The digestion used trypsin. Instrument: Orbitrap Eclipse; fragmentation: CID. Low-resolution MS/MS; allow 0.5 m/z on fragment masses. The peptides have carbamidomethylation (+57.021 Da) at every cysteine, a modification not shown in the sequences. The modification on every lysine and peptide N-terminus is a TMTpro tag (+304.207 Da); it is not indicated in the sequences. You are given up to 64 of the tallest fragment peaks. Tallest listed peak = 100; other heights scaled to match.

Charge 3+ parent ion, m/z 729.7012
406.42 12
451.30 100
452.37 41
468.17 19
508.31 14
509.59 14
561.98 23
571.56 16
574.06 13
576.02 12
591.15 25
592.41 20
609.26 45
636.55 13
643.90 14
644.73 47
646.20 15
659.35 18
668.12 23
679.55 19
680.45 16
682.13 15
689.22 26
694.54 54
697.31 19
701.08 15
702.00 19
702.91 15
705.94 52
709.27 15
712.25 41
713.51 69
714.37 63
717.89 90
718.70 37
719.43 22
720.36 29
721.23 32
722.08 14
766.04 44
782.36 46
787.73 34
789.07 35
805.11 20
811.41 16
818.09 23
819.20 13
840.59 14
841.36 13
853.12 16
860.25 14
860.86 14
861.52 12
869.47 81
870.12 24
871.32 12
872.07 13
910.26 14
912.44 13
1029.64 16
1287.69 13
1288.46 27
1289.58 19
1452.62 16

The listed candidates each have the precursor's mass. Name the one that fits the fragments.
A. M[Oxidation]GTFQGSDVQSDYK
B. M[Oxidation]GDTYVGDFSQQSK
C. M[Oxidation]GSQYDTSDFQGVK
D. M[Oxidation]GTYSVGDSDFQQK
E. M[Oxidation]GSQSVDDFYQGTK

Choice E (M[Oxidation]GSQSVDDFYQGTK).

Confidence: 99%
Annotation:
451.30	y1
609.26	y3
689.22	y9(2+)
811.41	b5
910.26	b6
1287.69	b9
644.73	b9(2+)
592.41	y3-NH3
719.43	y4-H2O
720.36	y4-NH3
1029.64	y6-H2O
561.98	b8-H2O(2+)
452.37	y1 iso1